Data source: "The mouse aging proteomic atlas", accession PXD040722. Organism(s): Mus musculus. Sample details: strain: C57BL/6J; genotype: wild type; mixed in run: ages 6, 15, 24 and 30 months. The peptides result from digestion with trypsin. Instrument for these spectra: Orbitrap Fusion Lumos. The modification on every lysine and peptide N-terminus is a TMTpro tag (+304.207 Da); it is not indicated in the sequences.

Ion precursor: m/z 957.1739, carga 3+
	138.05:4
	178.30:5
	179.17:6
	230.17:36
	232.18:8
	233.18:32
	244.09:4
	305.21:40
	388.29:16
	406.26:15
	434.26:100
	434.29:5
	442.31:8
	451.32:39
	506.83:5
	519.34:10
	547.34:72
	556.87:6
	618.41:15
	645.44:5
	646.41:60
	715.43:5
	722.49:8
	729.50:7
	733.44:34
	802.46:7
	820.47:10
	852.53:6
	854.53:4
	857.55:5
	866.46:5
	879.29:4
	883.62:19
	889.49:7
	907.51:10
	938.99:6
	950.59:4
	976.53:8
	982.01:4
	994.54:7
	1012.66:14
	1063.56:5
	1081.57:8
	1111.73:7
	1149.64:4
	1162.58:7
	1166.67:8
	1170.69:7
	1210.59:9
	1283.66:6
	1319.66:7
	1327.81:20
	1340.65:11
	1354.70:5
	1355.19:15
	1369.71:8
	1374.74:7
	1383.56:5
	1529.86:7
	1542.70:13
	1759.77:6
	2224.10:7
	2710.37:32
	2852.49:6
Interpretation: ELVSSSSSGSDSDSEVEKK
Confidence in the match: almost certain
Modifications: only the fixed ones
Chemical formula: C101[13C]21H204N24[15N]6O47
Mass error: -0.8 ppm
Share of listed intensity explained: 66%
Cleavages seen: 15 of 18
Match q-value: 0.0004
From protein: Activated RNA polymerase II transcriptional coactivator p15 (Sub1, P11031)
Residues: 6-24
Protein's organism: Mus musculus
Measured neutral mass: 2868.500 Da
Peak identities:
	138.05:4 "n/a"
	178.30:5 "n/a"
	179.17:6 "n/a"
	230.17:36 "n/a"
	232.18:8 "n/a"
	233.18:32 "n/a"
	244.09:4 "n/a"
	305.21:40 "tag ion"
	388.29:16 "n/a"
	406.26:15 "a1+"
	434.26:100 "b1+"
	434.29:5 "y1-NH3+"
	442.31:8 "y2++"
	451.32:39 "y1+"
	506.83:5 "y3++"
	519.34:10 "a2+"
	547.34:72 "b2+"
	556.87:6 "n/a"
	618.41:15 "a3+"
	645.44:5 "n/a"
	646.41:60 "b3+"
	715.43:5 "b4-H2O+"
	722.49:8 "n/a"
	729.50:7 "n/a"
	733.44:34 "b4+"
	802.46:7 "b5-H2O+"
	820.47:10 "b5+"
	852.53:6 "n/a"
	854.53:4 "n/a"
	857.55:5 "n/a"
	866.46:5 "y10++"
	879.29:4 "n/a"
	883.62:19 "y2+"
	889.49:7 "b6-H2O+"
	907.51:10 "b6+"
	938.99:6 "n/a"
	950.59:4 "n/a"
	976.53:8 "b7-H2O+"
	982.01:4 "y13++"
	994.54:7 "b7+"
	1012.66:14 "y3+"
	1063.56:5 "b8-H2O+"
	1081.57:8 "b8+"
	1111.73:7 "y4+"
	1149.64:4 "n/a"
	1162.58:7 "n/a"
	1166.67:8 "n/a"
	1170.69:7 "n/a"
	1210.59:9 "n/a"
	1283.66:6 "n/a"
	1319.66:7 "n/a"
	1327.81:20 "y6+"
	1340.65:11 "b11+"
	1354.70:5 "n/a"
	1355.19:15 "n/a"
	1369.71:8 "n/a"
	1374.74:7 "n/a"
	1383.56:5 "n/a"
	1529.86:7 "y8+"
	1542.70:13 "b13+"
	1759.77:6 "n/a"
	2224.10:7 "y16+"
	2710.37:32 "n/a"
	2852.49:6 "n/a"